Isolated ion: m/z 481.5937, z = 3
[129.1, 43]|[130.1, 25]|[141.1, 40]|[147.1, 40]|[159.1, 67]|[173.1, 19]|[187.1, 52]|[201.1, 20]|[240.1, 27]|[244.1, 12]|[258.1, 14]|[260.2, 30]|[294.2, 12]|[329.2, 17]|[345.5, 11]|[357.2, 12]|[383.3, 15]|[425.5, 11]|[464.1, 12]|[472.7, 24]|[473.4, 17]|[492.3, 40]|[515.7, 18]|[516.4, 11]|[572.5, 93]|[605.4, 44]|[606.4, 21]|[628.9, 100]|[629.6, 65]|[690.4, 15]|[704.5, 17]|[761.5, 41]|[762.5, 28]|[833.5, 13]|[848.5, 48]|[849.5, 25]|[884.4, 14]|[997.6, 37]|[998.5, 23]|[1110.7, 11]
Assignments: [(129.1, "y1-H2O"), (147.1, "y1"), (159.1, "a2"), (187.1, "b2"), (260.2, "y2"), (345.5, "y6(2+)"), (492.3, "y4"), (515.7, "y9(2+)"), (572.5, "y10(2+)"), (628.9, "y11(2+)"), (690.4, "y6")]
ID: GELLRPSPTCEIK
ID confidence: 0.99
Alternatives: none
Elemental formula: C62H107N17O20S
Monoisotopic mass: 1441.7599 Da
Error: -0.4 ppm
Explained intensity: 43%
Bond coverage: 7 of 12
Organism: Mus musculus
Observed mass: 1441.759 Da
Residues whose order the peaks leave open: G1-E2, R5-S7, P8-T9, C10-E11

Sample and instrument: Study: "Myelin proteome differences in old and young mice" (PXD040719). The material is from Mus musculus. Recorded for this sample: strain: C57BL/6J; material: sciatic nerve myelin fraction (pooled nerves); extract: myelin isolated by sucrose gradient ultracentrifugation. The sample was digested using trypsin. Fragmentation by HCD; spectra measured on Orbitrap Fusion Lumos. Fragment masses are of low resolution, good to about 0.5 m/z.